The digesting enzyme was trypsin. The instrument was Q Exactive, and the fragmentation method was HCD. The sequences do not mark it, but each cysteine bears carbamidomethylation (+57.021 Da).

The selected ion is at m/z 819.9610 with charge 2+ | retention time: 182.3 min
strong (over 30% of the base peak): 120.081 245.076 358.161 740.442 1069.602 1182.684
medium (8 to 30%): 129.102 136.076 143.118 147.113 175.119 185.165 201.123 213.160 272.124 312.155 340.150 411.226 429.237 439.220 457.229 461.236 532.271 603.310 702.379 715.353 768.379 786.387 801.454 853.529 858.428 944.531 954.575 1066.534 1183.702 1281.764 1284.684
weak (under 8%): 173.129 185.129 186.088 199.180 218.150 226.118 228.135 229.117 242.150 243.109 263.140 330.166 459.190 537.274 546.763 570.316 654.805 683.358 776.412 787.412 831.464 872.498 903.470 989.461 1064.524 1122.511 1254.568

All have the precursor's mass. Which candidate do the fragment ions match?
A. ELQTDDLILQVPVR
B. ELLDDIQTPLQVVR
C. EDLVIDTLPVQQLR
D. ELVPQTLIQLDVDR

The peptide is EDLVIDTLPVQQLR (C). Count of matched b and y ions: 1 for A, 1 for B, 12 for C and 1 for D.

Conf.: 0.99
Annotation: 175.119 (y1); 185.165 (internal LV-CO); 201.123 (internal DL-CO); 213.160 (internal LV); 228.135 (internal VQ); 229.117 (internal DL); 242.150 (internal QL); 245.076 (b2); 330.166 (a3); 340.150 (b3-H2O); 358.161 (b3); 429.237 (a4); 439.220 (b4-H2O); 457.229 (b4); 570.316 (b5); 740.442 (y6); 768.379 (b7-H2O); 786.387 (b7); 853.529 (y7); 954.575 (y8); 1069.602 (y9); 1182.684 (y10); 1281.764 (y11)